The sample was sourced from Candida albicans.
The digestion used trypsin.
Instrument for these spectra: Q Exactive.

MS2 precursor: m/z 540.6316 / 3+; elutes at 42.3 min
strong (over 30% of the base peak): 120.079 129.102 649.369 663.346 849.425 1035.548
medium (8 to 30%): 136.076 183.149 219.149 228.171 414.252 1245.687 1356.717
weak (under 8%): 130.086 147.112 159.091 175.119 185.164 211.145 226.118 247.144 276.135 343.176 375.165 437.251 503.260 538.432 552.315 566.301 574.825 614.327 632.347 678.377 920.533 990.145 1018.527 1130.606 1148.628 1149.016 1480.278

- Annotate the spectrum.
  649.369 = y5, 129.102 = y1-H2O, 1035.548 = y9, 120.079 = Imm-F, 219.149 = a2, 183.149 = int. PL-CO, 136.076 = Imm-Y, 1245.687 = y11, 1356.717 = y12-NH3, 147.112 = y1, 247.144 = b2, 503.260 = int. PYNK, 226.118 = int. QP, 678.377 = y12-H2O++, 1018.527 = y9-NH3, 130.086 = y1-NH3, 920.533 = y8, 566.301 = y10-NH3++, 552.315 = y4, 276.135 = int. FQ, 211.145 = int. PL, 632.347 = y5-NH3, 1148.628 = y10, 375.165 = int. PYN, 574.825 = y10++

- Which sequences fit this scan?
  VFQPLN[Deamidated]GTIPYNKK (98%)

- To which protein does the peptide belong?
  Translation elongation factor EF1B gamma (CAM1, A0A1D8PKC3), residues 106 to 119.

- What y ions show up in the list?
  y1, y4, y5, y8, y9, y10 and y11.